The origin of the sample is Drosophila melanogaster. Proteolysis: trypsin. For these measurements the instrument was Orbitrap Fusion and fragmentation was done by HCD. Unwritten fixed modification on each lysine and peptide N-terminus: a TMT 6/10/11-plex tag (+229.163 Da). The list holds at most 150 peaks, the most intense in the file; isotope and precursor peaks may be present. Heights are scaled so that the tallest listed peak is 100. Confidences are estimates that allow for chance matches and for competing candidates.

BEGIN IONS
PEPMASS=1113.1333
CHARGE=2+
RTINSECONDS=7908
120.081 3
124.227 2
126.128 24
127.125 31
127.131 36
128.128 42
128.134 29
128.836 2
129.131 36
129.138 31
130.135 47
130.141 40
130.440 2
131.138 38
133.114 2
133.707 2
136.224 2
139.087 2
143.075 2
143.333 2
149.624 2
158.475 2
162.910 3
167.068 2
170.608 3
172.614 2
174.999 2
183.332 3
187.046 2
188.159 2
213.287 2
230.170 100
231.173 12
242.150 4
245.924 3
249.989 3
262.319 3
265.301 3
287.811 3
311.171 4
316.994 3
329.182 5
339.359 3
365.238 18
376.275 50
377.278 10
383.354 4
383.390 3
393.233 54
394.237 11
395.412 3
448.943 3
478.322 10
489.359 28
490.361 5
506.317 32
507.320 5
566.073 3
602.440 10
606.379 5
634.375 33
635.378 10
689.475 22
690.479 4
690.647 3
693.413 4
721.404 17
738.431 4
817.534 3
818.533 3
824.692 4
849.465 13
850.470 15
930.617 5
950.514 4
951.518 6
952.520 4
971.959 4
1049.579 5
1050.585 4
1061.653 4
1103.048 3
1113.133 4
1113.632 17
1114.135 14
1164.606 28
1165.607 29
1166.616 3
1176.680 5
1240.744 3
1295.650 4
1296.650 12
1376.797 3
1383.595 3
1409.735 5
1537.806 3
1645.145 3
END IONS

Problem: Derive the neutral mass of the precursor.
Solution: Result 2224.252 Da; calc: (m/z − 1.00728) × 2.

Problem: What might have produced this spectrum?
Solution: YLQSQTVDMLQSIIK (prob. 0.99)

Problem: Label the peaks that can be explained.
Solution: y1 = 376.275 | y2 = 489.359 | y3 = 602.440 | y4 = 689.475 | y5 = 817.534 | y6 = 930.617 | y7 = 1061.653 | y8 = 1176.680 | y10 = 1376.797 | b1 = 393.233 | b2 = 506.317 | b3 = 634.375 | b4 = 721.404 | b5 = 849.465 | b6 = 950.514 | b7 = 1049.579 | b8 = 1164.606 | b9 = 1295.650 | a1 = 365.238 | a2 = 478.322 | a3 = 606.379 | a4 = 693.413 | precursor++ = 1113.133 | internal LQ = 242.150 | internal LQS-H2O = 311.171 | internal LQS = 329.182 | cleaved tag = 230.170 | reporter ion = 126.128 | reporter ion = 127.125 | reporter ion = 127.131 | reporter ion = 128.128 | reporter ion = 128.134 | reporter ion = 129.131 | reporter ion = 129.138 | reporter ion = 130.135 | reporter ion = 130.141 | reporter ion = 131.138 | cleaved tag isotope = 231.173 | y1 isotope = 377.278 | b1 isotope = 394.237 | y2 isotope = 490.361 | b2 isotope = 507.320 | b3 isotope = 635.378 | y4 isotope = 690.479 | y5 isotope = 818.533 | b7 isotope = 1050.585 | b8 isotope = 1165.607 | b8 2nd isotope = 1166.616

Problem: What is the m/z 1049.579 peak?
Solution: m/z 1049.579 represents b7, namely the first 7 residues (YLQSQTV), charge 1+.

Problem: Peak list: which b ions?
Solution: b1, b2, b3, b4, b5, b6, b7, b8 and b9.